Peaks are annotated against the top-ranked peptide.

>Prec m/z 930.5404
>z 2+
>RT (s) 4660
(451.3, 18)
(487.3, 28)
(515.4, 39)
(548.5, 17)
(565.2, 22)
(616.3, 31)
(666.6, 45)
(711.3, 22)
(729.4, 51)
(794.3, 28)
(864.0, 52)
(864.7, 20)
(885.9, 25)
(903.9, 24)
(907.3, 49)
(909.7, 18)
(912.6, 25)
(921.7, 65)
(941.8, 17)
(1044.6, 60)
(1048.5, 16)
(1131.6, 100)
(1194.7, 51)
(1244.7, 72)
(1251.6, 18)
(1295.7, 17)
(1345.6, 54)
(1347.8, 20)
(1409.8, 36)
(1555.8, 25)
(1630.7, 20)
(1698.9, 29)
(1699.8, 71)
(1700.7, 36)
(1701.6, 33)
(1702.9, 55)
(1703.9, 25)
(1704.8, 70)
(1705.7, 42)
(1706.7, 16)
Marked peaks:
mz,ion
451.3,y1+
487.3,a2+
515.4,b2+
565.2,y2+
616.3,b3+
666.6,y3+
711.3,b4-H2O+
729.4,b4+
794.3,y4+
921.7,precursor-H2O++
1044.6,y6+
1048.5,b7-H2O+
1131.6,y7+
1194.7,b8+
1244.7,y8+
1295.7,b9+
1345.6,y9+
1409.8,b10+
Top hit: [TMTpro]-PLTLSSYQTNK[TMTpro] [99%]
Modifications: a TMTpro tag on the N-terminus and a TMTpro tag on K11 | Precursor mass error: +0.7 ppm | Share of listed intensity explained: 52% | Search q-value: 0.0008 | Species: Mus musculus | Measured neutral mass: 1859.066 Da

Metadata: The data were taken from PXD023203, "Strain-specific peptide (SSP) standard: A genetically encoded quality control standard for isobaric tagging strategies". Sample source (organism): Mus musculus. A TMTpro 16-plex reference sample built from liver proteomes of eight genetically divergent mouse strains serves as a standard to measure reporter-ion interference, using peptides carrying strain-specific missense variants. The same mixed standard was injected in triplicate with three acquisition methods (high-resolution MS2, SPS-MS3, real-time-search MS3), each with and without FAIMS ion mobility. Sample details: material: liver; mixed channels: liver from 8 mouse strains (129S1/SvImJ, A/J, C57BL/6J, CAST/EiJ, NOD/ShiLtJ, NZO/HlLtJ, PWK/PhJ, WSB/EiJ). Protease: trypsin. Which instrument and fragmentation? Orbitrap Eclipse and CID. The fragment scans are low resolution (about ±0.5 m/z).